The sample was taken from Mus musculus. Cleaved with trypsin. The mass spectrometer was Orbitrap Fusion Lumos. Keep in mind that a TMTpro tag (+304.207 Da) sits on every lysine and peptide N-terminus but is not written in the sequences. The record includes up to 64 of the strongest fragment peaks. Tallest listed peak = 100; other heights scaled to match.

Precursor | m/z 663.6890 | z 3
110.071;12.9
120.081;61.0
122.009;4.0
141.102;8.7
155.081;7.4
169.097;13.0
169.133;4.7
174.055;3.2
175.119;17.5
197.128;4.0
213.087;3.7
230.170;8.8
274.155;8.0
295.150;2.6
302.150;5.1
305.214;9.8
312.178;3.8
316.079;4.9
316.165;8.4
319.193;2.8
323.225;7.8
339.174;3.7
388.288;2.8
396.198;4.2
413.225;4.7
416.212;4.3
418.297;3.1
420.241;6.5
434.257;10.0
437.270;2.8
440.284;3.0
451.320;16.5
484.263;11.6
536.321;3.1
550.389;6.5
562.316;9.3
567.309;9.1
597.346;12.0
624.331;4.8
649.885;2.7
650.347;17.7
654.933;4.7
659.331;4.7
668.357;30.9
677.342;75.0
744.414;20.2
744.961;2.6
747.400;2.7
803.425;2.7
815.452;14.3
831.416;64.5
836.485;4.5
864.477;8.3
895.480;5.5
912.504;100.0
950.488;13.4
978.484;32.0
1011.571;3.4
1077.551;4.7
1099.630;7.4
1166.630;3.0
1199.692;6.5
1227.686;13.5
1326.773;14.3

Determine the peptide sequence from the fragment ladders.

The precursor at m/z 663.6890, charge 3+, has a neutral mass of 1988.045 Da.

In the y series, reading runs from the C-terminus and begins at water plus a proton (19.018):
y1 175.119: +156.101 = R
y2 312.178: +137.059 = H
y3 413.225: +101.047 = T
y4 484.263: +71.038 = A
y5 597.346: +113.083 = L/I
y6 744.414: +147.068 = F
y7 815.452: +71.038 = A
y8 912.504: +97.052 = P
y9 1011.571: +99.067 = V
Step from the last y ion to MH+: 977.48 = a gap (residues unknown)

Take a proton (1.007) as the start and read the b series from the N-terminus:
b1 434.257: +433.250 = E with the terminal +304.21
b2 562.316: +128.059 = Q
b3 677.342: +115.026 = D
b5 831.416: +154.074 = possibly G + P
b6 978.484: +147.068 = F
b7 1077.551: +99.067 = V

Sequence with mass gaps: EQD(154.074 Da)FVPAFLATHR. Mass does not tell L from I, so L stands for either.

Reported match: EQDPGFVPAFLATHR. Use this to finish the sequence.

PG weighs 154.074, for the gap of 154.074.
The whole peptide comes to 1988.044 Da, against 1988.045 measured.

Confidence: 99%
Identified fragments: y8 (912.50) | b3 (677.34) | b5 (831.42) | immonium F (120.08) | b6 (978.48) | y6 (744.41) | y1 (175.12) | y7 (815.45) | a6 (950.49) | internal-PA (169.10) | immonium H (110.07) | y5 (597.35) | y4 (484.26) | b1 (434.26) | intact tag (305.21) | b2 (562.32) | internal-PA-CO (141.10) | internal-PAF (316.17) | internal-PG (155.08) | y8-NH3 (895.48) | internal-PGF (302.15) | y3 (413.23) | b3-H2O (659.33) | internal-VP-CO (169.13) | b7 (1077.55) | y3-NH3 (396.20) | internal-VP (197.13) | y2 (312.18) | internal-DP (213.09) | y9 (1011.57) | a5 (803.43) | y2-NH3 (295.15)